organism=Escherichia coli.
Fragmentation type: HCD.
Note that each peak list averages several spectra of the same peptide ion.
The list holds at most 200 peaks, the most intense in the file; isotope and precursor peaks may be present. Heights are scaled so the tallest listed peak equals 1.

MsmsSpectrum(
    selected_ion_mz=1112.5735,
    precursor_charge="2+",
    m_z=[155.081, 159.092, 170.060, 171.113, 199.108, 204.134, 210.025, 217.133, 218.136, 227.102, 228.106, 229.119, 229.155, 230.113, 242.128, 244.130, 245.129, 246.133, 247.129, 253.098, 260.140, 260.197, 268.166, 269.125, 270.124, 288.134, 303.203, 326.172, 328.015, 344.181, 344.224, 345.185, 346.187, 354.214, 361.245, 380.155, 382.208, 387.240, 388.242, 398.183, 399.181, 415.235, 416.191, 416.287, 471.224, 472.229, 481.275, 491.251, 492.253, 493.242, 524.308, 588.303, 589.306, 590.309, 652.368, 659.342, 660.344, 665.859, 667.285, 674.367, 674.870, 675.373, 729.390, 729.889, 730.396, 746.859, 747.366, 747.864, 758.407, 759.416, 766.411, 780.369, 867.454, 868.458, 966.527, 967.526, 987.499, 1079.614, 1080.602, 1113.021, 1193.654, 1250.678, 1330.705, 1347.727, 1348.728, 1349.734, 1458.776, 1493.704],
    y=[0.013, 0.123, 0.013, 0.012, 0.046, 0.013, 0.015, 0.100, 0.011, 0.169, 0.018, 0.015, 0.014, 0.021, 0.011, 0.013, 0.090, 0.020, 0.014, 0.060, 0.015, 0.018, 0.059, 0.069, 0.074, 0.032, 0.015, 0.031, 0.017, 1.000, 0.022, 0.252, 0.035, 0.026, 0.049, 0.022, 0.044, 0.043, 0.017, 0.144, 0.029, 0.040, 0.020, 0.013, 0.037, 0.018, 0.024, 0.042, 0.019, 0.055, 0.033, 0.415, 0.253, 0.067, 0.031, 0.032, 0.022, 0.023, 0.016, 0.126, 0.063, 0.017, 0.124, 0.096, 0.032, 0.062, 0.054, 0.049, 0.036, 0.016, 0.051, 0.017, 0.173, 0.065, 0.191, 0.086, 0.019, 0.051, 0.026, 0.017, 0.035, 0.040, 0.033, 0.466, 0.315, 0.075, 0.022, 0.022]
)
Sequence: FGEKWTQPGNIVTNGAYTLK 99%
Chemical formula: C102H154N26O30
Share of listed intensity explained: 45%
Order not shown by the fragments: F1-Q7, G15-A16, L19-K20
Fragment ions:
- 260.197: y2
- 361.245: y3
- 524.308: y4
- 652.368: y6
- 766.411: y7
- 867.454: y8
- 966.527: y9
- 1079.614: y10
- 1193.654: y11
- 1250.678: y12
- 1347.727: y13
- 674.367: y13++
- 1330.705: y13-NH3
- 665.859: y13-NH3++
- 729.390: y14-H2O++
- 155.081: PG internal
- 230.113: TQ internal
- 260.140: WT-CO internal
- 269.125: PGN internal
- 270.124: WT-H2O internal
- 288.134: WT internal
- 382.208: PGNI internal
- 398.183: WTQ-H2O internal
- 416.191: WTQ internal
- 481.275: PGNIV internal
- 159.092: immonium W
- 399.181: WTQ-H2O internal iso1
- 674.870: y13++ iso1
- 675.373: y13++ iso2
- 729.889: y14-H2O++ iso1
- 730.396: y14-H2O++ iso2
- 868.458: y8 iso1
- 967.526: y9 iso1
- 1080.602: y10 iso1
- 1348.728: y13 iso1
- 1349.734: y13 iso2